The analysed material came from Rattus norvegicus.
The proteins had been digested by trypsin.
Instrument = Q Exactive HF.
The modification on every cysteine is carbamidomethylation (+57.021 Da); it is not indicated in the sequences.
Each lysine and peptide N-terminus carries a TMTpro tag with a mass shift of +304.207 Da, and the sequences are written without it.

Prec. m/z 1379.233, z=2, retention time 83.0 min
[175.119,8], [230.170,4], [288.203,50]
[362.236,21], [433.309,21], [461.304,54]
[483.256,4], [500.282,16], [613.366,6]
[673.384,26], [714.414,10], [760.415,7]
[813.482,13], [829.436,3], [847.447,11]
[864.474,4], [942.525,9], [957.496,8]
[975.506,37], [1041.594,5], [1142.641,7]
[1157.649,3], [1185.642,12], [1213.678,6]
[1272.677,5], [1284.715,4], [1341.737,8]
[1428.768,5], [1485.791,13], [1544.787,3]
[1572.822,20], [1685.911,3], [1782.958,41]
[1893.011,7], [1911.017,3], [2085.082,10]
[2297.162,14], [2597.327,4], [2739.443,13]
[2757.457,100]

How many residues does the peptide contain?
25 residues.

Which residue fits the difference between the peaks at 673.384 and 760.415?
The observed gap, 87.031, agrees with the residue mass of serine (S), 87.032.

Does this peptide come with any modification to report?
No modification to report.

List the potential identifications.
1. GVPDSSQPISGSGAATVEVTLPDLR | 0.99

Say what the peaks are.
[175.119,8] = y1, [230.170,4] = ?, [288.203,50] = y2
[362.236,21] = b1, [433.309,21] = a2, [461.304,54] = b2
[483.256,4] = y4-NH3, [500.282,16] = y4, [613.366,6] = y5
[673.384,26] = b4, [714.414,10] = y6, [760.415,7] = b5
[813.482,13] = y7, [829.436,3] = b6-H2O, [847.447,11] = b6
[864.474,4] = ?, [942.525,9] = y8, [957.496,8] = b7-H2O
[975.506,37] = b7, [1041.594,5] = y9, [1142.641,7] = y10
[1157.649,3] = a9, [1185.642,12] = b9, [1213.678,6] = y11
[1272.677,5] = b10, [1284.715,4] = y12, [1341.737,8] = y13
[1428.768,5] = y14, [1485.791,13] = y15, [1544.787,3] = b14
[1572.822,20] = y16, [1685.911,3] = y17, [1782.958,41] = y18
[1893.011,7] = y19-H2O, [1911.017,3] = y19, [2085.082,10] = y21
[2297.162,14] = y23, [2597.327,4] = ?, [2739.443,13] = ?
[2757.457,100] = precursor

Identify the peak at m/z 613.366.
It is y5 at m/z 613.366: the last 5 residues (LPDLR), charge 1+.

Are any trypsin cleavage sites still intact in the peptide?
No missed sites.

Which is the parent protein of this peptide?
Reticulon-3 (Rtn3, Q6RJR6), residues 394 to 418.

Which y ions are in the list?
y1, y2, y4, y5, y6, y7, y8, y9, y10, y11, y12, y13, y14, y15, y16, y17, y18, y19, y21 and y23.